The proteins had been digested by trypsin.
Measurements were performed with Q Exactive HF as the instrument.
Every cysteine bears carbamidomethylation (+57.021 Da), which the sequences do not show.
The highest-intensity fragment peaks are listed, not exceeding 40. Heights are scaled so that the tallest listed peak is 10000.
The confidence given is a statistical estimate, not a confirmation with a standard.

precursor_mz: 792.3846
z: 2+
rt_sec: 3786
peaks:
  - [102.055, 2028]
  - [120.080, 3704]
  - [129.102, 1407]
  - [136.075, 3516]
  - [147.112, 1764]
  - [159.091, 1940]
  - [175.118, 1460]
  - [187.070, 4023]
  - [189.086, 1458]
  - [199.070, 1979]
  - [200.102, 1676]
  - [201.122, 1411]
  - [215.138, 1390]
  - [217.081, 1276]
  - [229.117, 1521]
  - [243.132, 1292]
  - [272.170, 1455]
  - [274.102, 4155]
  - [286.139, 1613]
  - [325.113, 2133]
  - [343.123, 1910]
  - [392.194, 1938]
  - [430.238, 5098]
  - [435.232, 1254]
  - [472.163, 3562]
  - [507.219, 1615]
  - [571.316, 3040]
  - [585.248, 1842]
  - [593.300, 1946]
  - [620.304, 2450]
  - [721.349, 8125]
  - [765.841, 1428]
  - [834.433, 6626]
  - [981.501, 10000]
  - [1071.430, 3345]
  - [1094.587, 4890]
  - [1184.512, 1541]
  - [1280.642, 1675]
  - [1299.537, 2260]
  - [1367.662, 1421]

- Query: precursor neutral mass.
  Neutral mass: 1582.755 Da; formula: (m/z − 1.00728) × 2.

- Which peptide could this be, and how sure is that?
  {"ESSGELFITLDNMK": "confident, 99%"}

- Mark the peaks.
  147.11	y1
392.19	y3
507.22	y4
620.30	y5
721.35	y6
834.43	y7
981.50	y8
1094.59	y9
1280.64	y11
217.08	b2
129.10	y1-18
199.07	b2-18
343.12	b4-18
472.16	b5-18
585.25	b6-18
102.06	a1
189.09	a2
187.07	int(GE)
201.12	int(LD-28)
215.14	int(IT)
229.12	int(LD)
243.13	int(EL)
274.10	int(SGE)
120.08	Imm-F